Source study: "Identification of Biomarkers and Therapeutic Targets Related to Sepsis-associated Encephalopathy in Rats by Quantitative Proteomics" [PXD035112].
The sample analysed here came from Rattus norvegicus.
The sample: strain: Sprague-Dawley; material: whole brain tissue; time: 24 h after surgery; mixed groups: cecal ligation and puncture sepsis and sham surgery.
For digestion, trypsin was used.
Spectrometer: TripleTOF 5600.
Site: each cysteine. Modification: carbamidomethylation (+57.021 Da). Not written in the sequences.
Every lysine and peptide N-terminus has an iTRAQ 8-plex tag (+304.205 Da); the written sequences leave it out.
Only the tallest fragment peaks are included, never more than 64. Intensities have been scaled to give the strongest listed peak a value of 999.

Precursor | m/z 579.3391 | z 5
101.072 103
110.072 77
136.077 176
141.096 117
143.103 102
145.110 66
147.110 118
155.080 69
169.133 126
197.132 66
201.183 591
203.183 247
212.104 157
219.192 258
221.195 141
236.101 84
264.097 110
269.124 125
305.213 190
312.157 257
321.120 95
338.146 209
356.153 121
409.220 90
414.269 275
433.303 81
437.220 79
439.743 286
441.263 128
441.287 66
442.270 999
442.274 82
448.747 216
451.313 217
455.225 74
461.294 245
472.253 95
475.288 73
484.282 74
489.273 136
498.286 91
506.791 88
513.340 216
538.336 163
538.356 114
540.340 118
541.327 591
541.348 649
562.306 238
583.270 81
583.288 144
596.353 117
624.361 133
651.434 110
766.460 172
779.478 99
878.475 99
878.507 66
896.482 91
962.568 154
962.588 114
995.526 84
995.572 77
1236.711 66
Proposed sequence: HVPGGGSVQIVYKPVDLSK (almost certain)
Modifications: only the fixed ones
Monoisotopic mass: 2891.7001 Da
Mass error: -14.1 ppm
Explained intensity: 51%
Bond coverage: 12 of 18
Residues the ladder does not order: P3-S7, Y12-K13, P14-V15
Matched peaks: 442.270 is b1 | 541.348 is b2 | 439.743 is b7-H2O++ | 414.269 is a1 | 312.157 is PVD internal | 562.306 is b9++ | 451.313 is y1 | 448.747 is b7++ | 513.340 is a2 | 305.213 is cleaved tag | 136.077 is imm(Y) | 766.460 is y4 | 212.104 is PGG internal | 489.273 is b8-H2O++ | 269.124 is PGGG internal | 538.356 is y2 | 962.588 is y6 | 651.434 is y3 | 101.072 is imm(Q) | 878.475 is b7-H2O | 779.478 is y8++ | 498.286 is b8++ | 896.482 is b7 | 110.072 is imm(H) | 995.572 is b8 | 455.225 is PGGGSV internal | 155.080 is PG internal | 1236.711 is b10